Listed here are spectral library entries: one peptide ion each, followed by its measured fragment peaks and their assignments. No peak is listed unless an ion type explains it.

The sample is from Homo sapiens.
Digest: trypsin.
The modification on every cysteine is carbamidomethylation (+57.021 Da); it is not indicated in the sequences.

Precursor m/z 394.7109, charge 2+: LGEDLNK
261.155(22) y2;
302.098(14) GED internal;
358.160(8) EDL internal;
374.238(21) y3;
415.183(7) b4;
489.263(5) y4;
600.300(8) y5-H2O;
618.308(30) y5;
658.304(5) y6-NH3;
675.331(100) y6
Reliability: very strong, 99%